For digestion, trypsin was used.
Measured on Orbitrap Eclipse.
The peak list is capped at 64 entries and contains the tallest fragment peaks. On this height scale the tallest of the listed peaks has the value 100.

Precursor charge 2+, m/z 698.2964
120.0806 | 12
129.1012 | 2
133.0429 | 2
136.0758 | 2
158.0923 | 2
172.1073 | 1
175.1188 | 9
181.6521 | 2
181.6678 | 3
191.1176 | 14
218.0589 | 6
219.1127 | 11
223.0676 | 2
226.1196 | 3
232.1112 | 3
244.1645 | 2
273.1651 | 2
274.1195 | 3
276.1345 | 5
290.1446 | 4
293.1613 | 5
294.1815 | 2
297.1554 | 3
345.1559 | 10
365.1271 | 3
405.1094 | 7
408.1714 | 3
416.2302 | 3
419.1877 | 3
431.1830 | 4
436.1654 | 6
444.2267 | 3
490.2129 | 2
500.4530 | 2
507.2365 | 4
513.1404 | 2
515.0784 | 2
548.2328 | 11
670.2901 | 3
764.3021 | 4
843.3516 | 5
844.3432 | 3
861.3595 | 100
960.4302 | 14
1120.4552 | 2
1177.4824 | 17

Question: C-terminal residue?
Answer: Arginine, written R.

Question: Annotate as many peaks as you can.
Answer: {"175.1188": "y1 +R", "290.1446": "y2 +D", "419.1877": "y3 +E", "548.2328": "y4 +E", "764.3021": "y6 +TD", "861.3595": "y7 +P", "431.1830": "y7++", "960.4302": "y8 +V", "1120.4552": "y9 +C[Carbamidomethyl]", "1177.4824": "y10 +G", "219.1127": "b2 +AF", "276.1345": "b3 +G", "436.1654": "b4 +C[Carbamidomethyl]", "158.0923": "y1-NH3", "843.3516": "y7-H2O", "844.3432": "y7-NH3", "191.1176": "a2", "408.1714": "a4", "218.0589": "int. GC[Carbamidomethyl]", "365.1271": "int. FGC[Carbamidomethyl]", "120.0806": "immonium F", "133.0429": "immonium C(cam)"}

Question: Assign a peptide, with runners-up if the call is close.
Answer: {"AFGC[Carbamidomethyl]VPTDEEDR": "very strong, 99%"}

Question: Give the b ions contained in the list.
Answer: b2, b3 and b4.

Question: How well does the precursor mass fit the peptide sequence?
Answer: The computed m/z is 698.2959; the error is therefore +0.7 ppm.

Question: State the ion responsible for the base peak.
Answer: The peak at m/z 861.3595 is the ion y7, which here means the last 7 residues (PTDEEDR), charge 1+.